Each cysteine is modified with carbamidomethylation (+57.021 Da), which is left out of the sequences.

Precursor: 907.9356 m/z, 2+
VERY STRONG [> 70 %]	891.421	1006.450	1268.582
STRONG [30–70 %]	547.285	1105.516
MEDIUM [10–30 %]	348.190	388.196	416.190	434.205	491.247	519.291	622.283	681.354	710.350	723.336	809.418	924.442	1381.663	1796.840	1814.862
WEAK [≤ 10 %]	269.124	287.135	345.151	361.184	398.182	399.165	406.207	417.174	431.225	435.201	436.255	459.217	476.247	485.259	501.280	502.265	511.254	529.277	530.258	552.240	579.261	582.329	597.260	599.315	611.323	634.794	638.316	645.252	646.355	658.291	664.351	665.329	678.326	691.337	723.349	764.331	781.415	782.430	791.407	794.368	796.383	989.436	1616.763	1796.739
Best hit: AQSFIYVDPATMEQSK
P(correct): 99%
Close rivals: none close
Mods: none
Theoretical neutral mass: 1813.8557 Da
Bond coverage: 10 of 15
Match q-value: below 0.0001
Order not fixed by the main ion series: A1-S3, E13-K16
Assignments:
b3-H2O 269.124
b3 287.135
int SFI 348.190
a4 406.207
b4-H2O 416.190
b4-NH3 417.174
b4 434.205
int QSFI 476.247
y4 491.247
int SFIY 511.254
a5 519.291
b5-H2O 529.277
b5-NH3 530.258
b5 547.285
y5 622.283
y11++ 634.794
y12++ 691.337
b6 710.350
y6 723.336
b7-H2O 791.407
y7 794.368
b7 809.418
y8 891.421
b8 924.442
y9 1006.450
y10 1105.516
y11 1268.582
y12 1381.663
prec 1814.862

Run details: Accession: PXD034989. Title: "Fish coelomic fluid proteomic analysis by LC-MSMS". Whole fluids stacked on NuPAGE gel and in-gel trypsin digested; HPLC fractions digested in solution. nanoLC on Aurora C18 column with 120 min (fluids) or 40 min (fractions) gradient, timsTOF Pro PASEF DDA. The peptides result from digestion with trypsin. Measured on timsTOF Pro.